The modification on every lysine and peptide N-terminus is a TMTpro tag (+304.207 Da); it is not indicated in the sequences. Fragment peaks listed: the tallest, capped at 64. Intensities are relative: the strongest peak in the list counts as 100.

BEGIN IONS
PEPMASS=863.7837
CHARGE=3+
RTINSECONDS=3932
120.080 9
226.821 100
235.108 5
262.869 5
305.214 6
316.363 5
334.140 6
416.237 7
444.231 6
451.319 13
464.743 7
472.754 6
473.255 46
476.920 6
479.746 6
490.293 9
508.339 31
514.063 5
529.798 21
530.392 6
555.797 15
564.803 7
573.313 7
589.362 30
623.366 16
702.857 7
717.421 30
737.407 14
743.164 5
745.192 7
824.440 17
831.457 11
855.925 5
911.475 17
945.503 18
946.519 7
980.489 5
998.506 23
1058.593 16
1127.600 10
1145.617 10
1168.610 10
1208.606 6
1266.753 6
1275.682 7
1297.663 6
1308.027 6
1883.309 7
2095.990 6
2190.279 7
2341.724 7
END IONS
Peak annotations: {"451.319": "y1", "508.339": "y2", "623.366": "y3", "737.407": "y4", "824.440": "y5", "911.475": "y6", "998.506": "y7", "1168.610": "y9", "1297.663": "y10", "490.293": "b2", "589.362": "b3", "717.421": "b4", "831.457": "b5", "945.503": "b6", "1058.593": "b7", "1145.617": "b8", "980.489": "y7-H2O", "1127.600": "b8-H2O", "235.108": "internal SF", "334.140": "internal FEG", "120.080": "imm F", "305.214": "tag ion"}
Peptide call: QGVQNNLSFEGLSSSNDGK
Assignment confidence: very strong, 99%
Modifications: only the fixed ones | Chemical formula: C97[13C]14H179N27[15N]4O39 | Calculated monoisotopic mass: 2588.3328 Da | Error: -1.3 ppm | Explained intensity: 48% | Cleavages seen: 16 of 18 | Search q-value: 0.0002 | Protein: Phytase-like domain-containing protein (Bd3293, Q6MI76) | Protein positions: 164-182 | Observed mass: 2588.329 Da

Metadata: organism=Bdellovibrio bacteriovorus HD100. Recorded for this sample: strain: HD100 and K-12 MG1655; material: cell pellet; genotype: wild type; medium: Ca/HEPES buffer. Proteolytic enzyme: trypsin. Measurements were performed with Orbitrap Fusion Lumos as the instrument.